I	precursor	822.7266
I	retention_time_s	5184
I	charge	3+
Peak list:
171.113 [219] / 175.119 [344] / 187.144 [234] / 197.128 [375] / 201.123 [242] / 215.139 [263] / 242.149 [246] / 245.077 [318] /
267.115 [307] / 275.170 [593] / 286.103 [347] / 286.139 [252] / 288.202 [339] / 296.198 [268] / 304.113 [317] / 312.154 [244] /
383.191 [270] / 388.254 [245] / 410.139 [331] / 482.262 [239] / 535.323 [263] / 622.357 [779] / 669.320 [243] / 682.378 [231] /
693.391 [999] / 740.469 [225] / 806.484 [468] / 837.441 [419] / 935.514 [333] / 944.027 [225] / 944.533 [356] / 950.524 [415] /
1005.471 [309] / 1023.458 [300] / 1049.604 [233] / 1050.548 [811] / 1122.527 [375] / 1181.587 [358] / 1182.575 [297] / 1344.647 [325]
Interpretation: SDTIQTDYVVYMDELASFIGAK
ID confidence: 0.99
Mods: none
Chemical formula: C110H168N24O38S
Calculated mass: 2465.1672 Da
Mass error: -3.7 ppm
Explained intensity: 63%
Bonds covered: 12 of 21
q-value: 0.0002
Observed mass: 2465.158 Da
Order not shown by the fragments: S1-T3, I4-V9, G20-K22
Peak labels: y7 (693.391) | y10 (1050.548) | y6 (622.357) | y3 (275.170) | y8 (806.484) | b10 (1122.527) | TI-18 internal (197.128) | y11 (1181.587) | b3-18 (286.103) | y9 (935.514) | YMD internal (410.139) | y12 (1344.647) | DE internal (245.077) | b3 (304.113) | b9 (1023.458) | TI internal (215.139) | y5 (535.323) | IQ internal (242.149) | y4 (388.254) | y2-17 (201.123) | TI-28 internal (187.144) | IG internal (171.113)

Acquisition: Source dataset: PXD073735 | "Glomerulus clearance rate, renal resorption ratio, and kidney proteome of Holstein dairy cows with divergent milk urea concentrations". The sample was prepared from Bos taurus. Sample conditions: strain: German Holstein; material: kidney cortex and medulla; medium: total mixed ration, 15% crude protein. Enzyme: trypsin. The spectra were recorded on Q Exactive HF.